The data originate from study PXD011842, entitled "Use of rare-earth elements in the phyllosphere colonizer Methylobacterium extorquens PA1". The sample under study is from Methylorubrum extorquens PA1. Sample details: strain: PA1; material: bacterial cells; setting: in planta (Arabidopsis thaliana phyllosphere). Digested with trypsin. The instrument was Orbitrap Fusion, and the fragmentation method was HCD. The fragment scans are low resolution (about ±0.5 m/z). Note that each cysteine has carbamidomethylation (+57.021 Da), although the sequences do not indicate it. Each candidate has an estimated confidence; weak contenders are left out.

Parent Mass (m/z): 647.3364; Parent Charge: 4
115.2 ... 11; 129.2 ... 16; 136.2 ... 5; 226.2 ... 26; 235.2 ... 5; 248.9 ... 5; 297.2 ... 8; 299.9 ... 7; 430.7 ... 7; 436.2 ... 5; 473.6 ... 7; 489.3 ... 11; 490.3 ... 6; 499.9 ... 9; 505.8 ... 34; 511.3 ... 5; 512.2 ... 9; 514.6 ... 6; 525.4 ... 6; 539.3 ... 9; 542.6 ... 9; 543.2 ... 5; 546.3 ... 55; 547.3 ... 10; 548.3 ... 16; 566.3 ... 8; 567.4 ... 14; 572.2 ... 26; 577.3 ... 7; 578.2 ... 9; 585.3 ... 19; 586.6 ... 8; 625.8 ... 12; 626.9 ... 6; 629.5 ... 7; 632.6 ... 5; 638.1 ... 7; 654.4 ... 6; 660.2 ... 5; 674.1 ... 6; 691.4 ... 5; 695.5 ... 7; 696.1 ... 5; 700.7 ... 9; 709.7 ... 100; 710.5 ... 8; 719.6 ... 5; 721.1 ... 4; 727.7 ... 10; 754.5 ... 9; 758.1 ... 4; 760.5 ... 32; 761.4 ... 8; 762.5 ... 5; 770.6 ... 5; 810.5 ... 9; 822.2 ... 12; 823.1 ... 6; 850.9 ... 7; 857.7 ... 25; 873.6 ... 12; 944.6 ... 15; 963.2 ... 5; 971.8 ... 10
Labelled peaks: y4 (489.3); y5 (546.3); y7 (760.5); y8 (873.6); y9 (944.6); b13^2 (709.7); b14^2 (758.1); b14^3 (505.8); b15^2 (822.2); b16^2 (857.7); b18^2 (971.8); a2 (235.2); immonium Y (136.2); y5 13C (547.3); y7 13C (761.4)
Shortlist:
#1 VYKGAAHPHEAQQPQALDVGSLNR, very likely, 90%
Chemical formula: C112H176N36O35; Monoisotopic mass: 2585.3099 Da; Source protein: Large ribosomal subunit protein uL13 (rplM, A9W605); Species: Methylorubrum extorquens; Residues the ladder does not order: V1-Q13, S21-R24